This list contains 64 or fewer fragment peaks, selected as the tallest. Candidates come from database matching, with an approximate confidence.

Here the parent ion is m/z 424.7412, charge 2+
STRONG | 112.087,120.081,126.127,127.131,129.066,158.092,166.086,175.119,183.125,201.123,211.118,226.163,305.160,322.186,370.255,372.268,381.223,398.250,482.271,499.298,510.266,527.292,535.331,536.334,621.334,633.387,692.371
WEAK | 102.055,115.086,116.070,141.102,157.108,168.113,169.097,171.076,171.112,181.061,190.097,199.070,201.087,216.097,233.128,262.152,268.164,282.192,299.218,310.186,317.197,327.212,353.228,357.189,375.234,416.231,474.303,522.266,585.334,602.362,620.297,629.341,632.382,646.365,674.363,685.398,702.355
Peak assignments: 175.119: y1, 322.186: y2, 522.266: y4, 621.334: y5, 692.371: y6, 327.212: b3, 398.250: b4, 527.292: b5, 674.363: b6, 157.108: y1-H2O, 158.092: y1-NH3, 305.160: y2-NH3, 211.118: b2-NH3, 310.186: b3-NH3, 381.223: b4-NH3, 510.266: b5-NH3, 299.218: a3, 370.255: a4, 499.298: a5, 646.365: a6, 102.055: imm E, 112.087: imm R-NH3, 120.081: imm F
Match: RAVAEFR 99%
Theoretical neutral mass: 847.4664 Da | Bond coverage: 6 of 6 | Source protein: Pyruvate carboxylase (KCV87_26065, A0AA45R2K7) | Position in protein: 409-415 | Protein's organism: Actinosynnema pretiosum | Measured neutral mass: 847.468 Da

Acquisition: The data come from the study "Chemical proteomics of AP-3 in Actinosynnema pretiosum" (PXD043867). The sample analysed here came from Actinosynnema pretiosum. The study asks which proteins of the ansamitocin P-3 (AP-3) producer Actinosynnema pretiosum bind its own product. Cell lysates were photo-crosslinked with an AP-3-derived diazirine-alkyne probe (QG-YNE) or a control probe lacking AP-3 (dead-YNE), enriched on streptavidin, and compared by TMT 2-plex in three assays with different UV exposure times. Sample conditions: strain: ATCC 31280; material: mycelium cell lysate; genotype: wild type; extract: photoaffinity probe pull-down, streptavidin enrichment; tmt mix: dead-YNE control probe (126) and QG-YNE AP-3 probe (127). Enzyme: trypsin. MS instrument: Orbitrap Fusion Lumos | fragmentation: HCD.